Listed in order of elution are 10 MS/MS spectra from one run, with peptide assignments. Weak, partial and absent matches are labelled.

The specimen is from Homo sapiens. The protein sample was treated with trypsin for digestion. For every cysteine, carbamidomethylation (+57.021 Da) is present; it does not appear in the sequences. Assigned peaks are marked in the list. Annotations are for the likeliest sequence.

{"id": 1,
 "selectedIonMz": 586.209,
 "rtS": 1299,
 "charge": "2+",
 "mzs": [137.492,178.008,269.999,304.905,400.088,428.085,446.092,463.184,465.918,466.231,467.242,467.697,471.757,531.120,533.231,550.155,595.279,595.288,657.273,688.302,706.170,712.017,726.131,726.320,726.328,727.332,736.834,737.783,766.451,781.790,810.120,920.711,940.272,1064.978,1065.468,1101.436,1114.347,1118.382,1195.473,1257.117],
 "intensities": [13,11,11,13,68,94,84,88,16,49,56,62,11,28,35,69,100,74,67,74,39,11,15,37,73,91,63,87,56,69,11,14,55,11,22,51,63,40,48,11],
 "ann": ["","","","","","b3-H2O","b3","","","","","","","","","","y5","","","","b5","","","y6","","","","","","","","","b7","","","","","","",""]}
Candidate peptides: {"SDY[Phospho]MEYAGR": 0.95}
Formula: C46H67N12O20PS; Calculated monoisotopic mass: 1170.4053 Da

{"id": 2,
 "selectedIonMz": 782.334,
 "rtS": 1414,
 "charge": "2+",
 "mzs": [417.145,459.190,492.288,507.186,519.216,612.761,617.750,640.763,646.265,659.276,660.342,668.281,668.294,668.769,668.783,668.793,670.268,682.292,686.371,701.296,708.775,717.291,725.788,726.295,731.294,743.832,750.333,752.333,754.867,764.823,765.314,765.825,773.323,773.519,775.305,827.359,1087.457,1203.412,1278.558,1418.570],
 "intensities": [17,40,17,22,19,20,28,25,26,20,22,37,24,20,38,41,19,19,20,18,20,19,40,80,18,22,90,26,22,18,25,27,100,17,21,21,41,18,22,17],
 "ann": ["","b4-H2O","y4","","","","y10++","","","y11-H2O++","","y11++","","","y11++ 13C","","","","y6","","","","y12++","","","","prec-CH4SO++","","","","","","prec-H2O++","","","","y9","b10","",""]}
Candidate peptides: {"IDTM[Oxidation]GTY[Phospho]HGMTLK": 0.99}
Formula: C63H103N16O24PS2; Calculated monoisotopic mass: 1562.6510 Da

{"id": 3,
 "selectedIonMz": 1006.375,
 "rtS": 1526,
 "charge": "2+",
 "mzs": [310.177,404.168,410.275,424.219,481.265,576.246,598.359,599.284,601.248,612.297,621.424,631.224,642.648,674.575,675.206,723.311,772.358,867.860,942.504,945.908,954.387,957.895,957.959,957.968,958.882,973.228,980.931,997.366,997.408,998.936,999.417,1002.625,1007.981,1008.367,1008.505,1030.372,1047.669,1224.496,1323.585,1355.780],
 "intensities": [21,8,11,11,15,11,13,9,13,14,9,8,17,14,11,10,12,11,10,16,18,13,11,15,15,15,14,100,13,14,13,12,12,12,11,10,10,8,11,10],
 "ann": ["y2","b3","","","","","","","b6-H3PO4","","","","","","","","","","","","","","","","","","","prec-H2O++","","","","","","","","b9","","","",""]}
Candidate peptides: {"HHEGGT[Phospho]PYAEY[Phospho]GGWYK": 0.50, "HHEGGTPY[Phospho]AEY[Phospho]GGWYK": 0.20, "HHEGGT[Phospho]PYAEYGGWY[Phospho]K": 0.10, "HHEGGT[Phospho]PY[Phospho]AEYGGWYK": 0.05}
The site of the modification is ambiguous.

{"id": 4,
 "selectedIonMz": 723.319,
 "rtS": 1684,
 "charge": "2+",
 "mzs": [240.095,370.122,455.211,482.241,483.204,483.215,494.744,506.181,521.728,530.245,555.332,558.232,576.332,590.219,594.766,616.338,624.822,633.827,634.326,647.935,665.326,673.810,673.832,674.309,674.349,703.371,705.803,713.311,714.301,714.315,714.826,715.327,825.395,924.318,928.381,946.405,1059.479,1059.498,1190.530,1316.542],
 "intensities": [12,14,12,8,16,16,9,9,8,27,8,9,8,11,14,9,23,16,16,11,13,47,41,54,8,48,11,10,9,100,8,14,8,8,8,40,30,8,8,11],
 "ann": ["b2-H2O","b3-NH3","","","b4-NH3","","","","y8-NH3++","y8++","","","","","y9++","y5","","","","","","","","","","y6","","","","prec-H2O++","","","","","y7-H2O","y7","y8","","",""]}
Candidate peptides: {"QEELY[Phospho]SELQAR": 0.99}
Formula: C58H93N16O25P; Calculated monoisotopic mass: 1444.6235 Da; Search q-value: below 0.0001

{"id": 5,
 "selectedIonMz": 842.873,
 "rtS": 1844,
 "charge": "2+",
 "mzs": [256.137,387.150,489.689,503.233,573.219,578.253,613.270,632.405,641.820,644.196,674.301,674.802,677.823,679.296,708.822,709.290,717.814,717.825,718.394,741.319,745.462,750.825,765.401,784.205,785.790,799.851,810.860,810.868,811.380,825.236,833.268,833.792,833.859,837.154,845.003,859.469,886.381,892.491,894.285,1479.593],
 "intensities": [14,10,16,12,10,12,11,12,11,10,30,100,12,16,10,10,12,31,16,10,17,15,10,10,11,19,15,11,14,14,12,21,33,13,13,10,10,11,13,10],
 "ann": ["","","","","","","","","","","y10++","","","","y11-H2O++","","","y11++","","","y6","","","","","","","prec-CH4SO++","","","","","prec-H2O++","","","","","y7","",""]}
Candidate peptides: {"SYSPY[Phospho]DM[Oxidation]LESIRK": 0.90}
Formula: C70H110N17O27PS; Calculated monoisotopic mass: 1683.7215 Da; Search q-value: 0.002

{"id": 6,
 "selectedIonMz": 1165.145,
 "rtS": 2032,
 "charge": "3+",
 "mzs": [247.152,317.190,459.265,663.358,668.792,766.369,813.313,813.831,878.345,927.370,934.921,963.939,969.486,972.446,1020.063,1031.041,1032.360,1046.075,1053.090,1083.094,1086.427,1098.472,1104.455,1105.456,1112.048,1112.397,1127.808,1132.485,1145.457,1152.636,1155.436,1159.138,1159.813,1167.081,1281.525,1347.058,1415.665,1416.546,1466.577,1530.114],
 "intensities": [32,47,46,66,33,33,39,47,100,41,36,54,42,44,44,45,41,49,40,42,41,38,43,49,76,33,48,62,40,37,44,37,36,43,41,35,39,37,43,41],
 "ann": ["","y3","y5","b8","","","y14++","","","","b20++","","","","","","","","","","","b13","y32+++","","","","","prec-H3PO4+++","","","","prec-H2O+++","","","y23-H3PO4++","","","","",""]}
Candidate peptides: {"[Gln->pyro-Glu]-QAPGVGAVGGGS[Phospho]PEREEVGAGYNSEDEY[Phospho]EAAAAR": 0.20, "[Gln->pyro-Glu]-QAPGVGAVGGGSPEREEVGAGY[Phospho]NSEDEY[Phospho]EAAAAR": 0.20, "[Gln->pyro-Glu]-QAPGVGAVGGGS[Phospho]PEREEVGAGY[Phospho]NSEDEYEAAAAR": 0.10}
The site of the modification is ambiguous.

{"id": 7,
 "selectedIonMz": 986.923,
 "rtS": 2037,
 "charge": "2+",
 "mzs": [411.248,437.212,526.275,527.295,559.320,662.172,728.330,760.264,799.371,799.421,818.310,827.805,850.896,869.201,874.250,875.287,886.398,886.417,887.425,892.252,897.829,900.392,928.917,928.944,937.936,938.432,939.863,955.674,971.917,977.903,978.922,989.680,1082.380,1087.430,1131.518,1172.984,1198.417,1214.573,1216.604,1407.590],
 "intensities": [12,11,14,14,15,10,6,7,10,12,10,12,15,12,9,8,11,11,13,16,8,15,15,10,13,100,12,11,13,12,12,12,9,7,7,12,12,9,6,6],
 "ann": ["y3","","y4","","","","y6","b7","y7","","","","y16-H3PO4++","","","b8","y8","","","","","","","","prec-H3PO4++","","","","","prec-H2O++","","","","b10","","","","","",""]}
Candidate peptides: {"SSSMS[Phospho]SIDLVSASDDVHR": 0.25, "SSS[Phospho]MSSIDLVSASDDVHR": 0.25, "SSSMSS[Phospho]IDLVSASDDVHR": 0.25, "S[Phospho]SSMSSIDLVSASDDVHR": 0.10}
The site of the modification is ambiguous.

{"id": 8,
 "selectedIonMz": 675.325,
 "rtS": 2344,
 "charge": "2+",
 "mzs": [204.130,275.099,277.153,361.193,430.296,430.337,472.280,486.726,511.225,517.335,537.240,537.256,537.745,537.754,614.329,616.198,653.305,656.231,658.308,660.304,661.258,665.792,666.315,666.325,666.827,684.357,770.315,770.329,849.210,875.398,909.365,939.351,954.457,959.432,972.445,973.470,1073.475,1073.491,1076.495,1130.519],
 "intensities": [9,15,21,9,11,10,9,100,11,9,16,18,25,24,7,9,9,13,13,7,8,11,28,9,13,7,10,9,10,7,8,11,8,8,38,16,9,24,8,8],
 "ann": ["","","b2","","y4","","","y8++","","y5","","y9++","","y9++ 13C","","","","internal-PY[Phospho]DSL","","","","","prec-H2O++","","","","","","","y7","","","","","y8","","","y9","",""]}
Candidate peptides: {"YLTPY[Phospho]DSLLGK": 0.99}
Formula: C60H93N12O21P; Calculated monoisotopic mass: 1348.6316 Da; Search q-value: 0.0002

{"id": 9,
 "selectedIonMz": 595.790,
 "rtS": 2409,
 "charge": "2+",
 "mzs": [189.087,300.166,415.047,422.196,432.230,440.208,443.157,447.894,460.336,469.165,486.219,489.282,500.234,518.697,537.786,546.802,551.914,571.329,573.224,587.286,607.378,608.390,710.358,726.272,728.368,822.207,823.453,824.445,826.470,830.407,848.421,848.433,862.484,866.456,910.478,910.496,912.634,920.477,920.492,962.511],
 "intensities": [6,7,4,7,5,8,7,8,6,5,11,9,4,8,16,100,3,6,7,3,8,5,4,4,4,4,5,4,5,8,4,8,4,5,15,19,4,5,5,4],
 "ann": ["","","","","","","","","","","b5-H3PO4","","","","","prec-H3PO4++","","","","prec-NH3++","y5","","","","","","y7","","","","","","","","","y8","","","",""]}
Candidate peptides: {"S[Phospho]ISESFLTVK": 0.90}
Formula: C50H84N11O20P; Calculated monoisotopic mass: 1189.5632 Da; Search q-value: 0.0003

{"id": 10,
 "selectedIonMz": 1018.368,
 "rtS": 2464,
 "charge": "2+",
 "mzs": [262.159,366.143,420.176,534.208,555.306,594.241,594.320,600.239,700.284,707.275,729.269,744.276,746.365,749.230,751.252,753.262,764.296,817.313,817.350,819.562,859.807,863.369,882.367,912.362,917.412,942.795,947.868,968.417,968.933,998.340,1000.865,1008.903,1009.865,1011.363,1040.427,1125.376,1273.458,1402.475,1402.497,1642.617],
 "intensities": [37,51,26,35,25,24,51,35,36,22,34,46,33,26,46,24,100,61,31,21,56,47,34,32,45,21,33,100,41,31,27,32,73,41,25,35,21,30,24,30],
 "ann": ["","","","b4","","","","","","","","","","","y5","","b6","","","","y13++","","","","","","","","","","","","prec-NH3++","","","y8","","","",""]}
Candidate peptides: {"MWTDTEFENMDMY[Phospho]SR": 0.90}
Formula: C83H119N20O32PS3; Calculated monoisotopic mass: 2034.7199 Da; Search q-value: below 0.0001